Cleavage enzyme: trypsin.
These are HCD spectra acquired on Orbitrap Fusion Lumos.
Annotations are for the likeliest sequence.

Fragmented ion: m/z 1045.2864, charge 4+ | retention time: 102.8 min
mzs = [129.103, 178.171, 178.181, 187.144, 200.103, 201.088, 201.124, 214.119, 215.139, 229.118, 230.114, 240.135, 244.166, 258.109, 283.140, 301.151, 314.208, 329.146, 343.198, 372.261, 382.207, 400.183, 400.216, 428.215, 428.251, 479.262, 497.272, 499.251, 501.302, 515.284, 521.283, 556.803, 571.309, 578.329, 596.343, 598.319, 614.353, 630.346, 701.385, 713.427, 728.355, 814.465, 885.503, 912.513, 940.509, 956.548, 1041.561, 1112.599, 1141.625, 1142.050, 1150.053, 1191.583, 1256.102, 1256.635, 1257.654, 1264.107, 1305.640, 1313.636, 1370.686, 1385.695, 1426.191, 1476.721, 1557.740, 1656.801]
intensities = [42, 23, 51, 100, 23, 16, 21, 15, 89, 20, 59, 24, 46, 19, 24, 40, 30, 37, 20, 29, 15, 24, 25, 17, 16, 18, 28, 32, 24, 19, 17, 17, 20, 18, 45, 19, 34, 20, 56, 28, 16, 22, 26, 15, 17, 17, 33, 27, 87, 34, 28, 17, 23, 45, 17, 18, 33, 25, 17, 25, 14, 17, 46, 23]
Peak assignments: 244.166 = y2; 372.261 = y3; 501.302 = y4; 630.346 = y5; 701.385 = y6; 814.465 = y7; 885.503 = y8; 956.548 = y9; 1141.625 = y11; 571.309 = y11^2; 215.139 = b2; 314.208 = b3; 428.251 = b4; 515.284 = b5; 614.353 = b6; 713.427 = b7; 912.513 = b9; 1041.561 = b10; 1112.599 = b11; 129.103 = y1-H2O; 497.272 = b5-H2O; 596.343 = b6-H2O; 187.144 = a2; 200.103 = int. AQ; 201.088 = int. EA; 201.124 = int. VT; 214.119 = int. VN; 229.118 = int. VE; 230.114 = int. TQ; 258.109 = int. QE; 283.140 = int. VNS-H2O; 301.151 = int. VNS; 329.146 = int. AQE; 343.198 = int. TQI; 400.183 = int. AQEA; 428.215 = int. VAQE
Peptide candidates:
#1 TLVNSVVAQEAVTQIVEVGTM[Oxidation]VTHVGDENGQAAIAEEKPK | 0.90
Elemental formula: C178H297N49O64S; Monoisotopic mass: 4177.1213 Da; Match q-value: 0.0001